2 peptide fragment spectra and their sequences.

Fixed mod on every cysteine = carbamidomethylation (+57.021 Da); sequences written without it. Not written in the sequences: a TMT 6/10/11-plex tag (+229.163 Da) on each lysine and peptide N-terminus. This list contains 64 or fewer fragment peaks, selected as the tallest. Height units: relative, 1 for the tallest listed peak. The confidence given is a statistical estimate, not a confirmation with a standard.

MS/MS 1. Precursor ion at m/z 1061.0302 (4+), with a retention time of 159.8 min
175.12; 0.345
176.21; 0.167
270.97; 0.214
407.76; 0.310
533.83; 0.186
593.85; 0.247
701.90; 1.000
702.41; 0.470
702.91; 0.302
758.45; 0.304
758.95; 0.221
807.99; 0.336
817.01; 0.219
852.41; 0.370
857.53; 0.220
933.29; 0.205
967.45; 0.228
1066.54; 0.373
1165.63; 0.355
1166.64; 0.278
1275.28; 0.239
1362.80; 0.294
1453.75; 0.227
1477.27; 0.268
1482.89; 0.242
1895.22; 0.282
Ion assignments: [(175.12, "y(1) +R"), (852.41, "y(7)"), (967.45, "y(8) +D"), (1066.54, "y(9) +V"), (533.83, "y(9)++"), (1165.63, "y(10) +V"), (407.76, "b(5)++"), (593.85, "b(9)++"), (701.90, "b(11)++ +TD"), (758.45, "b(12)++ +L"), (807.99, "b(13)++ +V"), (857.53, "b(14)++ +V"), (1166.64, "y(10) isotope")]
Assignment: ILRSDAETATDLVVLDRYTSQPCEIVVDCGPFTDR [90%]
Molecular formula: C179[13C]4H295N48[15N]O62S2; Precursor mass error: -1.6 ppm; Source protein: Endoribonuclease Dicer (Dicer1, Q8R418); Neutral mass: 4240.092 Da; Order taken from the database: I1-D5, A6-A9, T10-D11, L15-I25, C29-D34

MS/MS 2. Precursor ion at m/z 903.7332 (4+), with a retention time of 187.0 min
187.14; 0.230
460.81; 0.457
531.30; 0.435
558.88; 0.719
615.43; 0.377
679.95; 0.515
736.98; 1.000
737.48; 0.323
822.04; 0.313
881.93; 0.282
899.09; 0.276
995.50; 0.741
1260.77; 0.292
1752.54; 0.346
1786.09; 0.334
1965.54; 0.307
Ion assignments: [(531.30, "y(4)"), (995.50, "y(8)"), (460.81, "b(4)++"), (558.88, "b(6)++ +PV"), (615.43, "b(7)++ +I"), (679.95, "b(8)++ +E"), (736.98, "b(9)++ +N"), (822.04, "b(11)++ +LG")]
Assignment: GYKIPVIENLGATLDQFDAIDFSDNEIR [90%]
Molecular formula: C157[13C]8H257N37[15N]2O51; Precursor mass error: +3.1 ppm; Neutral mass: 3610.904 Da; Order taken from the database: G1-I4, P5-V6, L10-G11, A12-I20, D21-D24, N25-R28

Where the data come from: The sample derives from Mus musculus. Digestion enzyme: trypsin. Spectra from LTQ Orbitrap Elite, fragmentation method HCD. Fragment tolerance: 0.5 m/z.